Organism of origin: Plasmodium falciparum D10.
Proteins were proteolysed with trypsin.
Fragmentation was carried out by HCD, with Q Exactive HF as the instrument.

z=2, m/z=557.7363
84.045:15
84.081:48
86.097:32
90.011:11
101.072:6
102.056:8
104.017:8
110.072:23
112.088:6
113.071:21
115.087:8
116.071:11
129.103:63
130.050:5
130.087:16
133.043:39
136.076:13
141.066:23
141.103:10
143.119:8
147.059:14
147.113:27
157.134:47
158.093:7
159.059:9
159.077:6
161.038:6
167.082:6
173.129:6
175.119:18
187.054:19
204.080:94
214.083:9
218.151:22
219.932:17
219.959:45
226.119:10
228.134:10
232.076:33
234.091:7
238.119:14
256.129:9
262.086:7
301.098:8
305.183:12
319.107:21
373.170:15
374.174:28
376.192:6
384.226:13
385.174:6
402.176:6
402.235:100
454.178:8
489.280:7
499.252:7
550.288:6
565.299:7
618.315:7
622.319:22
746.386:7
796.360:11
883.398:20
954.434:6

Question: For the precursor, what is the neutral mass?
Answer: Result 1113.458 Da; calc: (m/z − 1.00728) × 2.

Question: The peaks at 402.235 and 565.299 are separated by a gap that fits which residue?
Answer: The separation is 163.064, consistent with tyrosine (Y) at residue mass 163.063.

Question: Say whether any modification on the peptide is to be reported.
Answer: Yes, report carbamidomethylation on C1 and propionamide on C4.

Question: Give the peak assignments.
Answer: y1 +K (147.113), y2 +A (218.151), y3 +S (305.183), y4 +P (402.235), y5 +Y (565.299), y6 +G (622.319), y7 +C[+71.0371] (796.360), y8 +S (883.398), y9 +A (954.434), b2 +C[+57.0215]A (232.076), b3 +S (319.107), y1-H2O (129.103), y1-NH3 (130.087), y4-H2O (384.226), b3-H2O (301.098), a1 (133.043), a2 (204.080), internal AS-H2O (141.066), internal AS (159.077), internal SC[+71.0371]-CO (234.091), internal PSA-H2O (238.119), internal PSA (256.129), internal SC[+71.0371] (262.086), imm K-NH3 (84.081), imm Y (136.076)

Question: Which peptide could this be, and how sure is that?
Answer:
- C[+57.0215]ASC[+71.0371]GYPSAK: 0.90

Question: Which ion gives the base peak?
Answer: Identity of m/z 402.235: y4 - the last 4 residues (PSAK), charge 1+.

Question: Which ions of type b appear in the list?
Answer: b2 and b3.

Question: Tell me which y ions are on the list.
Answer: y1, y2, y3, y4, y5, y6, y7, y8 and y9.